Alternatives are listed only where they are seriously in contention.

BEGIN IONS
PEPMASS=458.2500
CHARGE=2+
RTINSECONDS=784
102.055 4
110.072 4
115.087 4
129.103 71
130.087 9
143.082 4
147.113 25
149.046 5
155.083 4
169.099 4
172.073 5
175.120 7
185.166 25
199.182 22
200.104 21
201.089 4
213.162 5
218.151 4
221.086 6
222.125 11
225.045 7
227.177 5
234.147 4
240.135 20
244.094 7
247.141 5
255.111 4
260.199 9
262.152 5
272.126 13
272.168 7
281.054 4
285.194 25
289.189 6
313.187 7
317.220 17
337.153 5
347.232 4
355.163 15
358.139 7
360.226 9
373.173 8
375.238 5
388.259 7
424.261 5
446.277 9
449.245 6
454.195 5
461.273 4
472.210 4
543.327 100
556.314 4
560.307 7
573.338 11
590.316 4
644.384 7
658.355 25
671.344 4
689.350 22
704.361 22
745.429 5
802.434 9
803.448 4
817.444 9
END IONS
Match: EKDPALSR
Confidence: 0.99
Mods: none | Calculated monoisotopic mass: 914.4821 Da | Matched intensity: 30% | Cleavages seen: 6 of 7 | Protein: Heat shock protein 78, mitochondrial (HSP78, P33416) | Organism: Saccharomyces cerevisiae | Precursor neutral mass: 914.485 Da | Stretches of unproven order: E1-K2
Peak identities:
* 175.12 = y1
* 262.15 = y2
* 375.24 = y3
* 446.28 = y4
* 543.33 = y5
* 272.17 = y5 2+
* 658.36 = y6
* 373.17 = b3
* 240.14 = b2-H2O
* 355.16 = b3-H2O
* 102.06 = a1
* 449.25 = prec-H2O 2+

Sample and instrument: Sample origin: Saccharomyces cerevisiae. Sample conditions: material: mitochondria; genotype: fmp40 deletion; method: Orbitrap Exploris 480, DDA positive mode. Peptides were produced with trypsin as the protease. The peptide ions were fragmented by HCD.